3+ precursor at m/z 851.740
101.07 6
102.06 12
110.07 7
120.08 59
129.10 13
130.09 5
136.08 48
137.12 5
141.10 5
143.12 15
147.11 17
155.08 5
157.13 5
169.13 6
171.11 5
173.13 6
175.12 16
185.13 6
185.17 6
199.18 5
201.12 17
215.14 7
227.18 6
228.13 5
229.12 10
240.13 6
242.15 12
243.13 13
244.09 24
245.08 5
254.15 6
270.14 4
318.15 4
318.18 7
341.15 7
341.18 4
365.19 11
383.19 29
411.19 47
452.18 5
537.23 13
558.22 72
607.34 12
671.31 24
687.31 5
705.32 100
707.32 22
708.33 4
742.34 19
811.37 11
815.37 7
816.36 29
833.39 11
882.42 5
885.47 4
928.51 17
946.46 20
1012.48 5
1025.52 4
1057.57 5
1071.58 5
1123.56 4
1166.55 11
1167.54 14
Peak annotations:
- 147.11: y1
- 365.19: y3
- 537.23: y5
- 705.32: y7
- 833.39: y8
- 946.46: y9
- 1166.55: y11
- 129.10: y1-H2O
- 130.09: y1-NH3
- 687.31: y7-H2O
- 815.37: y8-H2O
- 816.36: y8-NH3
- 411.19: b4-H2O
- 102.06: a1
- 244.09: int(AGD)
- 341.15: int(PAGD)
- 101.07: imm. Q
- 136.08: imm. Y
First choice: Q[Deamidated]EGLMIASSLLNEGYLQPAGDMSK (0.75); QEGLMIASSLLN[Deamidated]EGYLQPAGDMSK (0.10); another sequence or form (0.15)
The site of the modification is ambiguous.
Protein match: Pleckstrin (PLEK, P08567) | Position in protein: 175-198

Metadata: The material is from Homo sapiens. Recorded for this sample: material: formalin-fixed paraffin-embedded tumor tissue; clinical group: diffuse large B-cell lymphoma; mixed: patient tumor and super-SILAC cell line standard; extract: tryptic peptides, strong anion exchange fractionation. Digestion of the proteins employed trypsin. Which fragmentation method? HCD.